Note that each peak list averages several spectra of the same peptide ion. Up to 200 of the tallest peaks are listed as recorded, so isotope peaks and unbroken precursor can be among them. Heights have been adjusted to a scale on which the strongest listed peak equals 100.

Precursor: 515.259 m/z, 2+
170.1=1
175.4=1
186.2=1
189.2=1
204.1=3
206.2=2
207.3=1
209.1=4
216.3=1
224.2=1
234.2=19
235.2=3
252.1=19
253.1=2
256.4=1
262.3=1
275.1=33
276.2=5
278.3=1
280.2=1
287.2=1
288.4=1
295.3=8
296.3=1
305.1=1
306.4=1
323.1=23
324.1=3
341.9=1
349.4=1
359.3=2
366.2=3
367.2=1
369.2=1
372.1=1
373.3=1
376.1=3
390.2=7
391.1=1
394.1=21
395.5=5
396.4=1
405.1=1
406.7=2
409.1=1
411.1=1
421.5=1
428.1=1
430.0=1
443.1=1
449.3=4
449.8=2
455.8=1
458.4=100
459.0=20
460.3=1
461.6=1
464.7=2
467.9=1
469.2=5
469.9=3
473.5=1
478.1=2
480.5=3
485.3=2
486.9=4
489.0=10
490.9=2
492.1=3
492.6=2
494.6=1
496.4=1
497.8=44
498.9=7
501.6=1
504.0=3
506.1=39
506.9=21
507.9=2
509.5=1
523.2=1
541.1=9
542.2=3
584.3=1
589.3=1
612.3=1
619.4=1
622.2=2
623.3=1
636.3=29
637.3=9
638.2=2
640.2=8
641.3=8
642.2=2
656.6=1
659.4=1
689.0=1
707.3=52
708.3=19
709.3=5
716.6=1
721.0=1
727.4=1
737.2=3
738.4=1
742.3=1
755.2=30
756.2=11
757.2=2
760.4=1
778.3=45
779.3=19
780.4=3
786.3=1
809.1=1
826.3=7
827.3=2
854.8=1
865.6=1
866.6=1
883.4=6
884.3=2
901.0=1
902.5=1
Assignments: [(204.1, "y2"), (252.1, "b3"), (275.1, "y3"), (323.1, "b4"), (376.1, "b5-H2O"), (390.2, "y4"), (391.1, "y4 iso1"), (394.1, "b5"), (458.4, "y9(2+)"), (506.1, "parent-H2O(2+)"), (541.1, "b6"), (542.2, "b6 iso1"), (636.3, "y6"), (637.3, "y6 iso1"), (640.2, "b7"), (707.3, "y7"), (708.3, "y7 iso1"), (737.2, "b8-H2O"), (755.2, "b8"), (756.2, "b8 iso1"), (778.3, "y8"), (779.3, "y8 iso1"), (826.3, "b9"), (827.3, "b9 iso1"), (883.4, "b10"), (884.3, "b10 iso1")]
Likeliest peptide: GGHAAFVDAGK
Confidence: firm, 99%
Modifications: none
Elemental formula: C45H68N14O14
Calculated mass: 1028.5039 Da
Explained intensity: 65%
Source protein: Tryptophanase (tnaA, P0A853)
Protein's organism: Escherichia coli

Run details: Material from Escherichia coli was analysed. The fragmentation method was CID. Fragment masses are of low resolution, good to about 0.5 m/z.